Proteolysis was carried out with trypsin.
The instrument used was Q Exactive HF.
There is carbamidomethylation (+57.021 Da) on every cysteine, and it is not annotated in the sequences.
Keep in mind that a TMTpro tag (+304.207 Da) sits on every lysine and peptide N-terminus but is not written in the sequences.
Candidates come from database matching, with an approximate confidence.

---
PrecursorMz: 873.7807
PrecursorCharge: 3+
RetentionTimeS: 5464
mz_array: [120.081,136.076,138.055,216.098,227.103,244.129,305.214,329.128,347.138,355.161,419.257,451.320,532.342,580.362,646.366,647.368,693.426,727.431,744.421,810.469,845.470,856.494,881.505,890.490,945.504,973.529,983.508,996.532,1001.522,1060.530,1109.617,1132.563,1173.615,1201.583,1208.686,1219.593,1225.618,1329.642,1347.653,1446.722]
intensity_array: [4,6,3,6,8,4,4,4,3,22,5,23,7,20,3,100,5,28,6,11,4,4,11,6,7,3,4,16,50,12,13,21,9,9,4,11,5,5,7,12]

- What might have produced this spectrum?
  NLDPEQMSQVLDAM[+15.9949]FEK, 99%

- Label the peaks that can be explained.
  120.081,imm(F)
216.098,int. SQ
227.103,int. PE
305.214,whole tag
329.128,int. QMS-H2O
347.138,int. QMS
355.161,int. PEQ
419.257,b1
451.320,y1
532.342,b2
580.362,y2
647.368,b3
727.431,y3
744.421,b4
810.469,y4-CH4SO
881.505,y5-CH4SO
945.504,y5
973.529,a6
983.508,b6-H2O
996.532,y6-CH4SO
1001.522,b6
1060.530,y6
1109.617,y7-CH4SO
1132.563,b7
1173.615,y7
1201.583,b8-H2O
1208.686,y8-CH4SO
1219.593,b8
1329.642,b9-H2O
1347.653,b9
1446.722,b10

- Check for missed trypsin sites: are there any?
  The peptide contains none.

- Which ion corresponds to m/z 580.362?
  That's y2 at m/z 580.362, in other words the last 2 residues (EK), charge 1+.

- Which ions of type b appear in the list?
  b1, b2, b3, b4, b6, b7, b8, b9 and b10.